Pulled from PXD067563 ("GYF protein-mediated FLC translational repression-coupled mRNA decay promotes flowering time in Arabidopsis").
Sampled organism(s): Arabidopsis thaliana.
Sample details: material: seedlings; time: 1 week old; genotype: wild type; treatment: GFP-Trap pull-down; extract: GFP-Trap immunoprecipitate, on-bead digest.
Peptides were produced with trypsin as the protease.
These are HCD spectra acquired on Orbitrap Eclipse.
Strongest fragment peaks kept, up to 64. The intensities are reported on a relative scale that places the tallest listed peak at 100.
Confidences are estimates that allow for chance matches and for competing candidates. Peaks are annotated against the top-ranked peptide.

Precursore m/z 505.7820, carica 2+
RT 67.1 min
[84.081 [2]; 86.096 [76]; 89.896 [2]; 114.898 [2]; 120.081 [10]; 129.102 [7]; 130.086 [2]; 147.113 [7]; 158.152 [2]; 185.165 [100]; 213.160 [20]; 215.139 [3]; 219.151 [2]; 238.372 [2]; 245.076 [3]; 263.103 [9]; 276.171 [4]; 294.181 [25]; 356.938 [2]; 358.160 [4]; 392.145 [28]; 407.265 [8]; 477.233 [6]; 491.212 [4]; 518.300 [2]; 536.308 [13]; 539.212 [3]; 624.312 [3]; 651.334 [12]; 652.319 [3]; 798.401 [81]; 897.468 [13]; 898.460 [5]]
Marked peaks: 84.081: Imm-K-NH3; 86.096: Imm-L/I; 120.081: Imm-F; 129.102: y1-H2O; 130.086: y1-NH3; 147.113: y1; 185.165: a2; 213.160: b2; 245.076: internal DE; 263.103: internal FD; 276.171: y2-H2O; 294.181: y2; 358.160: internal DEI; 392.145: internal FDE; 407.265: y3; 491.212: internal VFDE; 518.300: y4-H2O; 536.308: y4; 651.334: y5; 798.401: y6; 897.468: y7
What it could be: {"LVFDEIFK": "99%"}
PTMs: none; Chemical formula: C50H75N9O13; Error: +1.0 ppm; Bond coverage: 7 of 7